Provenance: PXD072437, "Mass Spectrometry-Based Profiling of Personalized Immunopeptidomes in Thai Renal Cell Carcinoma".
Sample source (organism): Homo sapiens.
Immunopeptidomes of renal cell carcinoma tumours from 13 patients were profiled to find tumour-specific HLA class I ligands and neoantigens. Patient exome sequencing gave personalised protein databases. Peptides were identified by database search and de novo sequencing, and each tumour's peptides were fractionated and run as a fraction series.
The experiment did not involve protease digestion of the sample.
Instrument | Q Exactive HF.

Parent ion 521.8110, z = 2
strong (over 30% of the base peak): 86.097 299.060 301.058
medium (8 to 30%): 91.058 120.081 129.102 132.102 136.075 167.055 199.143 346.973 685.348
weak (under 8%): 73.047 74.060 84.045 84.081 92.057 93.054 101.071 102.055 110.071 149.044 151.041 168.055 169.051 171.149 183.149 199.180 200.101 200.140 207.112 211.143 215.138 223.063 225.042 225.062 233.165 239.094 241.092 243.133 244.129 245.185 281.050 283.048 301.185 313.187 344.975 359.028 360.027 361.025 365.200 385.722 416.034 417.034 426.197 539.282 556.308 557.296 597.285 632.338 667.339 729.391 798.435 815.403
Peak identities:
mz,ion
84.045,E-H2O immonium
84.081,K-NH3 immonium
86.097,L/I immonium
101.071,Q immonium
102.055,E immonium
132.102,y1
215.138,a2
243.133,b2
245.185,y2
313.187,AQI internal
539.282,b5-H2O
557.296,b5
667.339,b6-H2O
685.348,b6
798.435,b7
Peptide: IEDKAQILL - 90%; or SLIENQILL - 5%
Modifications: none
Chemical formula: C47H83N11O15
Precursor mass error: +0.4 ppm
Explained intensity: 35%
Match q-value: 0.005
Protein's organism: Homo sapiens
Observed mass: 1041.607 Da